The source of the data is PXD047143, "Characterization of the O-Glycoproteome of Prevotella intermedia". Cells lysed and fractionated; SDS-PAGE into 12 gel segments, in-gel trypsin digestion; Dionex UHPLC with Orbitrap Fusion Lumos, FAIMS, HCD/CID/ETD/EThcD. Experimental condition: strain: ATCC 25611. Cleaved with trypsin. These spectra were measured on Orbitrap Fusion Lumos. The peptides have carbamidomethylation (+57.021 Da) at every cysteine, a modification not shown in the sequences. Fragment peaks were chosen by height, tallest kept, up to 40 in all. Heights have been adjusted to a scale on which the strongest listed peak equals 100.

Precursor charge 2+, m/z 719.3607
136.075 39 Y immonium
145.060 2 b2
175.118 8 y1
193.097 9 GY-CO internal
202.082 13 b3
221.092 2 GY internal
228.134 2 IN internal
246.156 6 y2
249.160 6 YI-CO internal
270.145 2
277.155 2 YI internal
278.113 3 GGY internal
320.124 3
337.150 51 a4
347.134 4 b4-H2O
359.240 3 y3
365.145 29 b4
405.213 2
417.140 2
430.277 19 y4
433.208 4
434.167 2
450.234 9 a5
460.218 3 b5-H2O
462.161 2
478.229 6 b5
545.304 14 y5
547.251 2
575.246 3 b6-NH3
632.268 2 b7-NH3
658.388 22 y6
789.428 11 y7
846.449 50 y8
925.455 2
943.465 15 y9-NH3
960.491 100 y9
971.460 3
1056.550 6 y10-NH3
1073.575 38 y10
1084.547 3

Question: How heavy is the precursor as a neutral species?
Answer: 1436.707 Da, the result of (m/z minus 1.00728) times 2.

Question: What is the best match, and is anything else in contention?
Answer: SGGYINGMLDAIAR (prob. 0.99)

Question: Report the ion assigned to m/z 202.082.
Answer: The ion observed at m/z 202.082 is b3. It represents the first 3 residues (SGG), charge 1+.

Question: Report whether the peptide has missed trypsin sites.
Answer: It has none.

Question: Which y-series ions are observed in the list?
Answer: y1, y2, y3, y4, y5, y6, y7, y8, y9 and y10.

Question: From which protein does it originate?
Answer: Transcription antitermination factor NusB (PIOMA14_I_0875, A0A0S3UIZ9), residues 319 to 332 (shared; other genes: 2).